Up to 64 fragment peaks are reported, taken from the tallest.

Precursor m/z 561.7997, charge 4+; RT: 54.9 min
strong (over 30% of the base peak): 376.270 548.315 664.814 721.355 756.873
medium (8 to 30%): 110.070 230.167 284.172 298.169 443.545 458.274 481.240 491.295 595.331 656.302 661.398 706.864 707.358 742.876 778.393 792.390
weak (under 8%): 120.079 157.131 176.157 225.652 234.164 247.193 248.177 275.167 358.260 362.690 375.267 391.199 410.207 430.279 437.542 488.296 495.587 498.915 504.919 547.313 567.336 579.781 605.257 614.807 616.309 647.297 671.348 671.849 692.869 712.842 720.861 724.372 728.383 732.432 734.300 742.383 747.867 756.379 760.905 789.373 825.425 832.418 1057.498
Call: [TMT6plex]-K[Succinyl]HEGFERDLAALGDK[TMT6plex] - fairly confident, 90%
Monoisotopic mass: 2243.1952 Da; Mass error: -11.3 ppm; Share of listed intensity explained: 71%; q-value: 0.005; Source protein: Spectrin alpha chain, non-erythrocytic 1 (Sptan1, P16546); Location: 1274-1288; Organism: Mus musculus; Precursor neutral mass: 2243.170 Da
Annotation: 110.07: imm(H); 120.08: imm(F); 230.17: tag ion; 298.17: b2 2+; 358.26: y1-H2O; 362.69: b3 2+; 376.27: y1; 391.20: b4 2+; 430.28: a1; 443.55: b8 3+; 458.27: b1; 481.24: b9 3+; 491.30: y2; 504.92: b10 3+; 548.32: y3; 567.34: a2; 595.33: b2; 656.30: b8-NH3 2+; 661.40: y4; 664.81: b8 2+; 712.84: b9-NH3 2+; 721.36: b9 2+; 724.37: b3; 732.43: y5; 747.87: b10-H2O 2+; 756.87: b10 2+; 760.91: y12 2+; 792.39: b11 2+; 825.43: y13 2+; 1057.50: b6

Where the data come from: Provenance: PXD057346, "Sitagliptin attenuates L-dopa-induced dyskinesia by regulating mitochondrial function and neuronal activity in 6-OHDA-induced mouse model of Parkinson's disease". The biological material was derived from Mus musculus. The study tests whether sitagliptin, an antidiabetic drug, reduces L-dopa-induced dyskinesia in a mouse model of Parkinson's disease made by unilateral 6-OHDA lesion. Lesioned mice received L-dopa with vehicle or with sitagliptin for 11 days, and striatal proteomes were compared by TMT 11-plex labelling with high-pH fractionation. Sample conditions: run type: fraction series; material: striatum; mixed conditions: vehicle + L-dopa and sitagliptin + L-dopa; fraction: fraction 07. Proteins were proteolysed with trypsin. The fragmentation method was HCD, and the measurements were made on Orbitrap Exploris 240.